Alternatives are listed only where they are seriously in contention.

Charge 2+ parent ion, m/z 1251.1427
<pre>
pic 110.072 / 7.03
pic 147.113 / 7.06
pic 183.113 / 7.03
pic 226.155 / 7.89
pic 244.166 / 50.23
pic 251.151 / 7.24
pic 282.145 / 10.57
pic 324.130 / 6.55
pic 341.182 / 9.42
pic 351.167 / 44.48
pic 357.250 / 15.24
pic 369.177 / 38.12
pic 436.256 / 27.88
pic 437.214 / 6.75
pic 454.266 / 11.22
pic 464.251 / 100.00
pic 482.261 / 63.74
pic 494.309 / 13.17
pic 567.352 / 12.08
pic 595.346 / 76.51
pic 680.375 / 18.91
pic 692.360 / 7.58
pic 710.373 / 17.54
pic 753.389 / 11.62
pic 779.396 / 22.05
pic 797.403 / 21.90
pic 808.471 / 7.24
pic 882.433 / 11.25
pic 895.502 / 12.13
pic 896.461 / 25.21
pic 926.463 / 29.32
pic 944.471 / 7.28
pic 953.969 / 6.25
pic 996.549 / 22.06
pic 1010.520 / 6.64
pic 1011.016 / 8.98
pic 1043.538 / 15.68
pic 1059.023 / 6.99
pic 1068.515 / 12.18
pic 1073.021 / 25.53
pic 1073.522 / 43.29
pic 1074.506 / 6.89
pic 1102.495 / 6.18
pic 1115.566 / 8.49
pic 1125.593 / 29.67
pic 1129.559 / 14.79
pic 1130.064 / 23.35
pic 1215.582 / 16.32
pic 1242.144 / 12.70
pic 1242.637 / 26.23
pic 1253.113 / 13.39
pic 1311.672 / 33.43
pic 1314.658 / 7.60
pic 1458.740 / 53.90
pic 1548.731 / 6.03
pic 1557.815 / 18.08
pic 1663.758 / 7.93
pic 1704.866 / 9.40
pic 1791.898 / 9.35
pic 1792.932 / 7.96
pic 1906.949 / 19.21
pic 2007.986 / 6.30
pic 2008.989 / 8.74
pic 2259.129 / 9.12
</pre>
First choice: [Gln->pyro-Glu]-QGLSLIDSFVFWETSKGEHLPK (confidence 99%)
PTMs: cyclisation to pyroglutamate on the N-terminus; Chemical formula: C117H173N27O34; Calculated monoisotopic mass: 2500.2638 Da; Error: +2.8 ppm; Share of listed intensity explained: 84%; Bond coverage: 18 of 21; Protein match: Raftlin-2 (RFTN2, Q52LD8); Protein positions: 294-315; Taxon: Homo sapiens; Residues the ladder does not order: Q1-L3, G17-E18
Explained peaks: 110.072: immonium H | 147.113: y1 | 226.155: y2-H2O | 244.166: y2 | 251.151: internal HL | 282.145: b3 | 324.130: internal GEH | 341.182: a4 | 351.167: b4-H2O | 357.250: y3 | 369.177: b4 | 437.214: internal GEHL | 454.266: a5 | 464.251: b5-H2O | 482.261: b5 | 494.309: y4 | 567.352: a6 | 595.346: b6 | 680.375: y6 | 692.360: b7-H2O | 710.373: b7 | 797.403: b8 | 808.471: y7 | 895.502: y8 | 896.461: y15++ | 926.463: b9-H2O | 944.471: b9 | 953.969: y16++ | 996.549: y9 | 1010.520: y17++ | 1011.016: y17++ isotope | 1043.538: b10 | 1073.021: b19++ | 1073.522: b19++ isotope | 1125.593: y10 | 1129.559: b20++ | 1130.064: b20++ isotope | 1242.144: precursor-H2O++ | 1242.637: precursor-NH3++ | 1311.672: y11 | 1458.740: y12 | 1557.815: y13 | 1704.866: y14 | 1791.898: y15 | 1906.949: y16 | 2007.986: b18 | 2008.989: b18 isotope

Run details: Species: Homo sapiens. For digestion, trypsin was used. Spectra were acquired by HCD fragmentation.